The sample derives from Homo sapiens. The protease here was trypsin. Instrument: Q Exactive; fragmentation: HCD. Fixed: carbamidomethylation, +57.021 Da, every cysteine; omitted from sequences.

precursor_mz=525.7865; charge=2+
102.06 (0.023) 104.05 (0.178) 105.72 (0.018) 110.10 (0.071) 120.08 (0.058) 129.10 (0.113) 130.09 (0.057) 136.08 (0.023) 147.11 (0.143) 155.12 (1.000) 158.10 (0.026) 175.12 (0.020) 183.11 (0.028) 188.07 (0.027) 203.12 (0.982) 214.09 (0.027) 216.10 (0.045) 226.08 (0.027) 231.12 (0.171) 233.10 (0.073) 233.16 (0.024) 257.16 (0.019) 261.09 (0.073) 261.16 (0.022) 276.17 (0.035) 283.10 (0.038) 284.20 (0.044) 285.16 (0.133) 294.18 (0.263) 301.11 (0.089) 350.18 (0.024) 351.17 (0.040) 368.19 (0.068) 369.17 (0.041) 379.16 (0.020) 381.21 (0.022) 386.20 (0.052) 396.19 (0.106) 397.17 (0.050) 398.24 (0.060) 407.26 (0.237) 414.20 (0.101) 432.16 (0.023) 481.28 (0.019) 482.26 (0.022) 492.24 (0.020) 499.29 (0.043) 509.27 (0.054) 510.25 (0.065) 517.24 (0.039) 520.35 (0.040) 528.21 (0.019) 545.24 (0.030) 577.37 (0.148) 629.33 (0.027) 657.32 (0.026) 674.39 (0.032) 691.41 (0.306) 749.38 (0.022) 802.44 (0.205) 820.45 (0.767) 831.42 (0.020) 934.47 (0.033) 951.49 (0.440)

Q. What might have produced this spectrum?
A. VMENGLLFK 0.99

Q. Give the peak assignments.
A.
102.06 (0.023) [imm. E] 104.05 (0.178) [imm. M] 105.72 (0.018) [?] 110.10 (0.071) [?] 120.08 (0.058) [imm. F] 129.10 (0.113) [y1-H2O] 130.09 (0.057) [y1-NH3] 136.08 (0.023) [?] 147.11 (0.143) [y1] 155.12 (1.000) [?] 158.10 (0.026) [?] 175.12 (0.020) [?] 183.11 (0.028) [?] 188.07 (0.027) [?] 203.12 (0.982) [a2] 214.09 (0.027) [?] 216.10 (0.045) [?] 226.08 (0.027) [?] 231.12 (0.171) [b2] 233.10 (0.073) [int(ME-CO)] 233.16 (0.024) [int(LF-CO)] 257.16 (0.019) [?] 261.09 (0.073) [int(ME)] 261.16 (0.022) [int(LF)] 276.17 (0.035) [y2-H2O] 283.10 (0.038) [int(ENG-H2O)] 284.20 (0.044) [int(GLL)] 285.16 (0.133) [int(NGL)] 294.18 (0.263) [y2] 301.11 (0.089) [int(ENG)] 350.18 (0.024) [?] 351.17 (0.040) [?] 368.19 (0.068) [?] 369.17 (0.041) [?] 379.16 (0.020) [?] 381.21 (0.022) [?] 386.20 (0.052) [?] 396.19 (0.106) [?] 397.17 (0.050) [?] 398.24 (0.060) [int(NGLL)] 407.26 (0.237) [y3] 414.20 (0.101) [int(ENGL)] 432.16 (0.023) [int(MENG)] 481.28 (0.019) [?] 482.26 (0.022) [?] 492.24 (0.020) [?] 499.29 (0.043) [?] 509.27 (0.054) [?] 510.25 (0.065) [?] 517.24 (0.039) [?] 520.35 (0.040) [y4] 528.21 (0.019) [?] 545.24 (0.030) [?] 577.37 (0.148) [y5] 629.33 (0.027) [?] 657.32 (0.026) [?] 674.39 (0.032) [y6-NH3] 691.41 (0.306) [y6] 749.38 (0.022) [?] 802.44 (0.205) [y7-H2O] 820.45 (0.767) [y7] 831.42 (0.020) [?] 934.47 (0.033) [y8-NH3] 951.49 (0.440) [y8]

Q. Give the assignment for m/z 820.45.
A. m/z: 820.45 | Ion: y7 | Description: the last 7 residues (ENGLLFK), charge 1+

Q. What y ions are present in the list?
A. y1, y2, y3, y4, y5, y6, y7 and y8.

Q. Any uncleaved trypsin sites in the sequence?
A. Zero missed sites.

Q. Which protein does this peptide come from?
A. Glycerol-3-phosphate dehydrogenase 1-like protein (GPD1L, Q8N335), residues 172 to 180.